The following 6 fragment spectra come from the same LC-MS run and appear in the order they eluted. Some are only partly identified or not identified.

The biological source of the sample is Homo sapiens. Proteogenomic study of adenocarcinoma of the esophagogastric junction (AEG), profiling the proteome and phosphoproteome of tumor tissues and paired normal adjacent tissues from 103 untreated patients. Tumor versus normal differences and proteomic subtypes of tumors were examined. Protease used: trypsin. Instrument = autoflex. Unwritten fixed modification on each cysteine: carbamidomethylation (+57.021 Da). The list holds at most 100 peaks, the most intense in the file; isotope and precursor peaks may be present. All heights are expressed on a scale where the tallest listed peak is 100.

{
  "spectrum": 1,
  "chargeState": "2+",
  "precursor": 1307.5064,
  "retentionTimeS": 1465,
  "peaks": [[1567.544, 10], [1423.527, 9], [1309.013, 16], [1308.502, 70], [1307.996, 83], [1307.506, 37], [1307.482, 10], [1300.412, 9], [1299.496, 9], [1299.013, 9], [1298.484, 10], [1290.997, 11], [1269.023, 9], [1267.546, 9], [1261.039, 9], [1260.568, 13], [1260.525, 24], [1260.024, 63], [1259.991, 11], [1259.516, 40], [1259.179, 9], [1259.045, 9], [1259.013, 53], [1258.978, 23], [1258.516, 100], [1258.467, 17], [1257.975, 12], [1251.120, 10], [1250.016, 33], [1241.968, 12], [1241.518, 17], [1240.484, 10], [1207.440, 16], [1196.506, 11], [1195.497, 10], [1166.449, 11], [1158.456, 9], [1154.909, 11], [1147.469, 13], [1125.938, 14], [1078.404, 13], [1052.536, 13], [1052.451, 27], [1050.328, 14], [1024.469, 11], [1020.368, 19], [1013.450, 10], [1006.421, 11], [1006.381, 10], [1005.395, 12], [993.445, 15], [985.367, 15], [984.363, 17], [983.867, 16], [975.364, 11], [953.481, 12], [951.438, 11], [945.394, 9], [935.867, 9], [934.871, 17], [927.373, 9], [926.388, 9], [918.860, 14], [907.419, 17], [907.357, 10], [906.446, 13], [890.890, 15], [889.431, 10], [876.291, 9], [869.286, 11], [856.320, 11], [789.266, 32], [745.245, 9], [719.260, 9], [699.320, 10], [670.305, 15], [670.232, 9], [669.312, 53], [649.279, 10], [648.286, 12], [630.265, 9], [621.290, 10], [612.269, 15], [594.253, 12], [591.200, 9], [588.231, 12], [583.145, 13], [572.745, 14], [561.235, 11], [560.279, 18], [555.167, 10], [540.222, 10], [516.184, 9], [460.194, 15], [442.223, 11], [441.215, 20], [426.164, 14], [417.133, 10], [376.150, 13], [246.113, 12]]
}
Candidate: VSTGDTSPCGTEEDSSPAS[+79.9663]PMHER
Estimated probability: 70%
Runners-up: VSTGDTSPCGTEEDSS[+79.9663]PASPMHER (15%); none of these (15%)
Positional isomers that this scan does not fully resolve.
From protein: Uncharacterized protein KIAA0930 (KIAA0930, Q6ICG6)
Residues: 261-284
Assigned peaks, assuming the first:
precursor-98(2+)	1258.516
precursor(2+) M+1	1307.996
precursor(2+) M+2	1308.502
precursor-98(2+) M+3	1260.024
precursor-98(2+) M+1	1259.013
y5	669.312
precursor-98(2+) M+2	1259.516
precursor(2+)	1307.506
y23(2+) M+2	1258.978
y3	441.215
y17-98(2+)	934.871
y17(2+) M+1	984.363
y23(2+) M+1	1258.467
precursor(2+) M+3	1309.013
y17(2+)	983.867
y9-98	993.445
b7	648.286
y23(2+)	1257.975
y3 M+1	442.223
y11-98 M+1	1196.506
y17-17(2+)	975.364
y21-18(2+)	1154.909
y7	907.357
y11-98	1195.497
precursor-18(2+)	1298.484
b7-18	630.265
precursor-17(2+)	1299.013

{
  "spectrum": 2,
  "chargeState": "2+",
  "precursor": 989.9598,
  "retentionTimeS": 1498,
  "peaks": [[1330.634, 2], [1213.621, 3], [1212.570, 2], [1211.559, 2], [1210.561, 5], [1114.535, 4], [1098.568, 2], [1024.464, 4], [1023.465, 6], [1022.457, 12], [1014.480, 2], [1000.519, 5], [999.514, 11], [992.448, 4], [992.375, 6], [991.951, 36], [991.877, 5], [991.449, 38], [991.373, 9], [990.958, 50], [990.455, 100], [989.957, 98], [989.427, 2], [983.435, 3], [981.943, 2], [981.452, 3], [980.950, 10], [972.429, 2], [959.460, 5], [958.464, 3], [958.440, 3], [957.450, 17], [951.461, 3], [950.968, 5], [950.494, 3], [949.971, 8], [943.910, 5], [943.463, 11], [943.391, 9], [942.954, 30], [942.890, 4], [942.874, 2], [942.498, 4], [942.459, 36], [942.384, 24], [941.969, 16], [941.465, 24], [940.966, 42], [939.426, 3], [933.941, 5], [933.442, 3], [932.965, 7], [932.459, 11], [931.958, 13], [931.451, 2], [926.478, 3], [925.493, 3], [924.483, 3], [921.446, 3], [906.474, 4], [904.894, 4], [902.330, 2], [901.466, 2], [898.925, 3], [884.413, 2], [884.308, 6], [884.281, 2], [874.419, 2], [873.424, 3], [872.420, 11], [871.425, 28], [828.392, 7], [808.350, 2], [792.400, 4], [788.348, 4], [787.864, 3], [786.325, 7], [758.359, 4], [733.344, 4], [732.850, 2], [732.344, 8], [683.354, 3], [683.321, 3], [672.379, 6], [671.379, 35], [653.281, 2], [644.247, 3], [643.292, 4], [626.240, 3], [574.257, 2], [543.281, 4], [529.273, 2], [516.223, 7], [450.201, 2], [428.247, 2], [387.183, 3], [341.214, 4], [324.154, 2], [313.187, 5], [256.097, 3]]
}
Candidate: LGSEEPSKEPSS[+79.9663]PSAQLR
Estimated probability: 85%
Runners-up: none of these (15%)
Modified residues: phosphorylation on S12
Molecular formula: C79H132N23O34P
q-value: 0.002
From protein: Rab effector MyRIP (MYRIP, Q8NFW9)
Residues: 532-549
Assigned peaks:
precursor(2+) M+1	990.455
precursor(2+)	989.957
precursor(2+) M+2	990.958
precursor-98(2+)	940.966
y6	671.379
precursor-98(2+) M+1	941.465
b9	957.450
precursor-98(2+) M+2	941.969
y9	1022.457
precursor-18(2+)	980.950
y13(2+)	732.344
b5	516.223
b8	828.392
y9 M+1	1023.465
y6 M+1	672.379
b12-98	1210.561
internal PSK	313.187
y16(2+)	904.894
y9 M+2	1024.464
y14-17(2+)	788.348
precursor-18(2+) M+1	981.452
b4	387.183
b9-18	939.426
y9-98 M+1	925.493
y13-98(2+)	683.354
y14-18(2+)	787.864
y9-98	924.483
b12-98 M+1	1211.559
y13(2+) M+1	732.850
y17-98(2+)	884.413
b12-98 M+2	1212.570

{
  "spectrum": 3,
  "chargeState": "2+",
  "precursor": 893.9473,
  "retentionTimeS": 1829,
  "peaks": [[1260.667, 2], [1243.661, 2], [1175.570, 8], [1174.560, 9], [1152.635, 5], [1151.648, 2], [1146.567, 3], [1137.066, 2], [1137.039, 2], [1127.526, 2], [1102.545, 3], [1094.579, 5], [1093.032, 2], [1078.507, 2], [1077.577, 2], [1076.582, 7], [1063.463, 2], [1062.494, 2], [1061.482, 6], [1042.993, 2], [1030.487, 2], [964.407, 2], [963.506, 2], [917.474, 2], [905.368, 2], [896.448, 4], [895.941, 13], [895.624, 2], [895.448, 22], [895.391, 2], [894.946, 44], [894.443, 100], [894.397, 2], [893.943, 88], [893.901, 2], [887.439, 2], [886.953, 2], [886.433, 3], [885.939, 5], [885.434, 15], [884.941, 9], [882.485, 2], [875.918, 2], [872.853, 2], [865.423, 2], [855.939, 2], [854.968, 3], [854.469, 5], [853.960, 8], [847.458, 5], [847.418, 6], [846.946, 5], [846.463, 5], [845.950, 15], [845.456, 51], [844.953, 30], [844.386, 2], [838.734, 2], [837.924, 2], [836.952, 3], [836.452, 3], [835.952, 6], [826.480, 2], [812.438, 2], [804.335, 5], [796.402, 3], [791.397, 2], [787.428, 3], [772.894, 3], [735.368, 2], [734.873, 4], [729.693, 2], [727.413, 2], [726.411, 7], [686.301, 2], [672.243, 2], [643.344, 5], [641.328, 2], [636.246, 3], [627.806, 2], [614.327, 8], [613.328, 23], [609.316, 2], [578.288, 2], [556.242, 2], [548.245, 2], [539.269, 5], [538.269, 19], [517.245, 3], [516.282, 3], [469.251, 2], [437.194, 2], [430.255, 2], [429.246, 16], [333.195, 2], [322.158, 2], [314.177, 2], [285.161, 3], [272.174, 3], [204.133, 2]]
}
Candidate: RGAPSS[+79.9663]PATGVLPSPQGK
Estimated probability: 90%
Runners-up: nothing close
Modified residues: phosphorylation on S6
Molecular formula: C73H124N23O27P
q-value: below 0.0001
From protein: Nucleoporin NUP188 (NUP188, Q5SRE5)
Residues: 1704-1721
Assigned peaks:
precursor(2+) M+1	894.443
precursor(2+)	893.943
precursor-98(2+) M+1	845.456
precursor(2+) M+2	894.946
precursor-98(2+)	844.953
y6	613.328
precursor(2+) M+3	895.448
b6-98	538.269
y4	429.246
precursor-98(2+) M+2	845.950
precursor-17(2+)	885.434
precursor-18(2+)	884.941
b12	1174.560
y6 M+1	614.327
b12 M+1	1175.570
y7	726.411
b12-98	1076.582
b11	1061.482
precursor-17(2+) M+1	885.939
b8	804.335
b6-98 M+1	539.269
b6	636.246
b3	285.161
y5	516.282
precursor-17(2+) M+2	886.433
a12	1146.567
b12-98 M+1	1077.577
y2	204.133
b13-17(2+)	627.806
b5	469.251
b11 M+1	1062.494
b14-98	1260.667
b11-98	963.506
y7 M+1	727.413
b9	905.368
y12	1151.648

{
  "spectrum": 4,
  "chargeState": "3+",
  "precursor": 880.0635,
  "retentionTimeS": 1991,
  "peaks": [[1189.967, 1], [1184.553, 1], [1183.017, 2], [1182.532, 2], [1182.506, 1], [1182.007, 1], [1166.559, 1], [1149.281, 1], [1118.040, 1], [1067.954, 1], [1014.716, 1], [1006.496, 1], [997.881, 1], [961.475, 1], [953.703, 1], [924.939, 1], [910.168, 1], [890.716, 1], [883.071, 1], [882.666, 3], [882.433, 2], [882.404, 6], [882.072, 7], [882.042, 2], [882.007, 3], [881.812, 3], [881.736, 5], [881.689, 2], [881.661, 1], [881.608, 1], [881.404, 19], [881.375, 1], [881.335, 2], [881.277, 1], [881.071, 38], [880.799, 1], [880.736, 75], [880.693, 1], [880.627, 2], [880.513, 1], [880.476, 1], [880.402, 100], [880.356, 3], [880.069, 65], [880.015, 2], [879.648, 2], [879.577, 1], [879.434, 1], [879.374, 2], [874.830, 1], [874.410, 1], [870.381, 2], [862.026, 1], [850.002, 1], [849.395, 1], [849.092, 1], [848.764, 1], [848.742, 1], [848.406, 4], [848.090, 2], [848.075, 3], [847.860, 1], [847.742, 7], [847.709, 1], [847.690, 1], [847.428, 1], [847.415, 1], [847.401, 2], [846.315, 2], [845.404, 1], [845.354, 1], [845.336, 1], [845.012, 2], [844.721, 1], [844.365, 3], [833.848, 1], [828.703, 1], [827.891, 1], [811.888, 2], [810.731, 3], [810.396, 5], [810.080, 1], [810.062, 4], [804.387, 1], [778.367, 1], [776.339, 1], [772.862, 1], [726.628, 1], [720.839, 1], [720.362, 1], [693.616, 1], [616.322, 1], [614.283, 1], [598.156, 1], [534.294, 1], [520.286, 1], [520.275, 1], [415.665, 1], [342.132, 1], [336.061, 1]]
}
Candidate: no confident match

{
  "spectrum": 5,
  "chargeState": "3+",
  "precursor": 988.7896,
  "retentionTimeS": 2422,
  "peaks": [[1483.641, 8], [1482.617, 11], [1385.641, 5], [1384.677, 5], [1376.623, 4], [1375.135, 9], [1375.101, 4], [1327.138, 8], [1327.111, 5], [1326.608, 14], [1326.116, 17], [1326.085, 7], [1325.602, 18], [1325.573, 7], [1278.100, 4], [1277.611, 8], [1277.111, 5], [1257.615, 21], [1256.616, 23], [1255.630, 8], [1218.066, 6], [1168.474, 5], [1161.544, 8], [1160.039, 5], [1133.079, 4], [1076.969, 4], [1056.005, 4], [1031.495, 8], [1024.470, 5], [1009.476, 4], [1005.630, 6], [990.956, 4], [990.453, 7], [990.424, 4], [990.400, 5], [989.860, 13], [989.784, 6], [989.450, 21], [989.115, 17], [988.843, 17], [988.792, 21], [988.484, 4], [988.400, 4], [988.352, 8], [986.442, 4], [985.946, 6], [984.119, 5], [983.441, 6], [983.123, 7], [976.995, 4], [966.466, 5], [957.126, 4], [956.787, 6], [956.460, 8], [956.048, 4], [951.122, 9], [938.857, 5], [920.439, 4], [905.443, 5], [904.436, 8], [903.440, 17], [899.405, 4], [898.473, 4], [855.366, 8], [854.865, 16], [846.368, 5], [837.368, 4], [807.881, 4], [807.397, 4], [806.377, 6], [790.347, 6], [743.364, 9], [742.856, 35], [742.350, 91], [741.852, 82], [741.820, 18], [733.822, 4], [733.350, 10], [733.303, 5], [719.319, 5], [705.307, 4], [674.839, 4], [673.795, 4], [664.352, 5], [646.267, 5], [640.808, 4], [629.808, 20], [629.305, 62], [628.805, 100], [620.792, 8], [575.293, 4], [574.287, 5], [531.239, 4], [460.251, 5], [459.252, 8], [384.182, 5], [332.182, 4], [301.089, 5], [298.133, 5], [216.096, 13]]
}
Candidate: SQVSEDGTLRS[+79.9663]LEPEPQQSLEDGSPAK
Estimated probability: 85%
Runners-up: SQVSEDGT[+79.9663]LRSLEPEPQQSLEDGSPAK (10%)
Positional isomers that this scan does not fully resolve.
Modified residues: phosphorylation on S11
Molecular formula: C119H195N34O52P
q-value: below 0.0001
From protein: Protein HID1 (HID1, Q8IV36)
Residues: 630-656
Assigned peaks, assuming the first:
y12(2+)	628.805
y14(2+) M+1	742.350
y14(2+)	741.852
y12(2+) M+1	629.305
y14(2+) M+2	742.856
y12	1256.616
y12 M+1	1257.615
y12(2+) M+2	629.808
b13(2+)	741.820
y24(2+)	1325.602
y9	903.440
b15(2+)	854.865
b2	216.096
b13	1482.617
y14-17(2+)	733.350
y14(2+) M+3	743.364
y25(2+)	1375.135
y10	1031.495
y9 M+1	904.436
b15(2+) M+1	855.366
b12-98	1255.630
y5	459.252
precursor-17(3+)	983.123
b24(2+)	1325.573
b24(2+) M+1	1326.085
b14(2+)	790.347
y15(2+)	806.377
y18(2+)	1024.470
y9 M+2	905.443
y6	574.287
b3-17	298.133
b4-18	384.182
b15-17(2+)	846.368
b13-17(2+)	733.303
y5 M+1	460.251
y21(2+)	1160.039
y13	1385.641
b13-98	1384.677
b6	646.267
b9-18	899.405
b5	531.239
y6 M+1	575.293

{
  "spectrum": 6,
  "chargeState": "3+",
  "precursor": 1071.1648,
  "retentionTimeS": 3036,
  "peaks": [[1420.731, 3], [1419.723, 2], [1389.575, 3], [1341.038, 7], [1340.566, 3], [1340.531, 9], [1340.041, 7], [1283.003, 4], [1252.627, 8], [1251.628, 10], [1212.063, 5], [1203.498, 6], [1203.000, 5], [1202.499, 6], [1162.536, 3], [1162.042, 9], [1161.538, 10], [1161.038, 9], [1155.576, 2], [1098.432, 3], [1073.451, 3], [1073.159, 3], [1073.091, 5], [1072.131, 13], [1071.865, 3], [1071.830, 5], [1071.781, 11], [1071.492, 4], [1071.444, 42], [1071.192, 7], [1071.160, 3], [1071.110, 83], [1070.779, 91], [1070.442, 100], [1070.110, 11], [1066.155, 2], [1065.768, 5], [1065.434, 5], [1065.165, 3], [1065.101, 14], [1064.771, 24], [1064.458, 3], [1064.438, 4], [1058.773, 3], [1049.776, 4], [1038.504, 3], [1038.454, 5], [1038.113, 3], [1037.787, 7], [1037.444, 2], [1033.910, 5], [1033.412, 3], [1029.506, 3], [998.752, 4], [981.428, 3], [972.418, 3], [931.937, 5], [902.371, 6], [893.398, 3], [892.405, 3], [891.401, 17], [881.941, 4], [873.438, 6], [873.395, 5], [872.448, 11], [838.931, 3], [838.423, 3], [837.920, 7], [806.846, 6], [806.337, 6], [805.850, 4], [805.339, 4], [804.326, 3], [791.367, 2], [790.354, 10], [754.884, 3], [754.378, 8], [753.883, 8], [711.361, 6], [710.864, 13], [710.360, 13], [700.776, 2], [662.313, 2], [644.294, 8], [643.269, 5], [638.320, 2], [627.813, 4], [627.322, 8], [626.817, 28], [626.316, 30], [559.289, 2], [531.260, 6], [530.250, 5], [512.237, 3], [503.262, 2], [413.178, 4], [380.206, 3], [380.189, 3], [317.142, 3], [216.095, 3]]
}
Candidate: MLSVQCATPS[+79.9663]PPTSPASPAPPANPLSSESPR
Estimated probability: 50%
Runners-up: MLSVQCATPSPPTS[+79.9663]PASPAPPANPLSSESPR (35%); none of these (15%)
Positional isomers that this scan does not fully resolve.
From protein: Pleckstrin homology domain-containing family A member 6 (PLEKHA6, Q9Y2H5)
Residues: 1008-1038
Assigned peaks, assuming the first:
y12(2+)	626.316
y12(2+) M+1	626.817
b8	891.401
y14(2+)	710.360
y14(2+) M+1	710.864
y8	872.448
y12	1251.628
b7	790.354
y23(2+) M+1	1161.538
y23(2+) M+2	1162.042
y23(2+)	1161.038
y15(2+)	753.883
y12 M+1	1252.627
y6-18	644.294
y12(2+) M+2	627.322
y15(2+) M+1	754.378
y17(2+)	837.920
y14(2+) M+2	711.361
precursor(3+) M+2	1071.830
b8-18	873.395
precursor(3+) M+1	1071.492
y17(2+) M+2	838.931
y15(2+) M+2	754.884
precursor(3+)	1071.160
precursor-18(3+)	1065.165
internal PPAN	380.189
y14 M+1	1420.731
precursor-98(3+)	1038.504
b8 M+1	892.405
y17(2+) M+1	838.423
y23(2+) M+3	1162.536
y14	1419.723
b5	559.289
y6	662.313